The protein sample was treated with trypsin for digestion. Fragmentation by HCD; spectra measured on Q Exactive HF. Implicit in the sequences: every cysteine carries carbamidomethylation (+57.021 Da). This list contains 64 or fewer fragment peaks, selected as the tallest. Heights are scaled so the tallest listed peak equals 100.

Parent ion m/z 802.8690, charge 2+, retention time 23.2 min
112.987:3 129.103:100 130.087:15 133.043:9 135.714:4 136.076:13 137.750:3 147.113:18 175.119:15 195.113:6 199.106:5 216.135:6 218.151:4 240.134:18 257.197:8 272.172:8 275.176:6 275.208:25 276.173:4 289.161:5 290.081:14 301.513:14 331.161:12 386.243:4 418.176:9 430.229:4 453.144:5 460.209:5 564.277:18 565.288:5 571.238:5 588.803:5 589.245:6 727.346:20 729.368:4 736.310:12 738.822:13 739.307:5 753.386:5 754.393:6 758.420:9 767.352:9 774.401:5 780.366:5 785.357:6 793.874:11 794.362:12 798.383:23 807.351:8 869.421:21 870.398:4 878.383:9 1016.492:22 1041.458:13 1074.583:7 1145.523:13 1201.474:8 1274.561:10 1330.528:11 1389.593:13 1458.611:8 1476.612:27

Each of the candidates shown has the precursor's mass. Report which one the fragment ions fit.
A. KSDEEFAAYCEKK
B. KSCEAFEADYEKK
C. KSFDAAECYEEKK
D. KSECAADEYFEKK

Answer A: KSDEEFAAYCEKK.

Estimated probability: 99%
Assigned peaks:
147.113  y1
275.208  y2
564.277  y4
727.346  y5
798.383  y6
869.421  y7
1016.492  y8
1145.523  y9
1274.561  y10
1389.593  y11
1476.612  y12
738.822  y12^2
216.135  b2
331.161  b3
460.209  b4
589.245  b5
736.310  b6
807.351  b7
878.383  b8
1041.458  b9
1201.474  b10
1330.528  b11
1458.611  b12
129.103  y1-H2O
130.087  y1-NH3
257.197  y2-H2O
386.243  y3-H2O
780.366  y6-H2O
199.106  b2-NH3
571.238  b5-H2O
793.874  precursor-H2O^2
794.362  precursor-NH3^2
290.081  internal CE
418.176  internal CEK
453.144  internal YCE
133.043  imm C(cam)
136.076  imm Y